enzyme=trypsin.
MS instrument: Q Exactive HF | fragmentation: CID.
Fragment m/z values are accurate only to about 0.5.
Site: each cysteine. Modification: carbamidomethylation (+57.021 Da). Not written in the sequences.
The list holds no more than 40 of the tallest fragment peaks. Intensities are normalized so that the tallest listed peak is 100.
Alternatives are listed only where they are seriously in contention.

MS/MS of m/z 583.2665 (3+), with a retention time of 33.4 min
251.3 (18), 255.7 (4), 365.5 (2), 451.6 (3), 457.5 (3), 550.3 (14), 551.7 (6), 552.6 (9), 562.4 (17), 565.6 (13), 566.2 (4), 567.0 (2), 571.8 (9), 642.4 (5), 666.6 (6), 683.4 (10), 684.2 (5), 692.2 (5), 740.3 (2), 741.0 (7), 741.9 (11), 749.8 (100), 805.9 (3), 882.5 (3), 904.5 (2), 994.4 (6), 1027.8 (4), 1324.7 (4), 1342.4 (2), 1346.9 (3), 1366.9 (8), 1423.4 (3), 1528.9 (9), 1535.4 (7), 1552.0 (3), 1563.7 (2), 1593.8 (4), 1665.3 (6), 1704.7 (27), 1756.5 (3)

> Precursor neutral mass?
Taking the proton mass 1.00728 off the m/z and then multiplying by 3 gives 1746.778 Da.

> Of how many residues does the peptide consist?
Length: 16 residues.

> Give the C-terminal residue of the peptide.
It is lysine (K).

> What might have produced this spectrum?
LHDSPKSTAGEDEM(ox)SK
Confidence: confident, 98%

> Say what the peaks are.
255.7 y4(2+)
882.5 y8
692.2 y13(2+)
749.8 y14(2+)
251.3 b2
550.3 b5
994.4 b10
562.4 b11(2+)

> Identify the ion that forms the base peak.
The ion y14(2+) accounts for m/z 749.8: the last 14 residues (DSPKSTAGEDEMSK), charge 2+.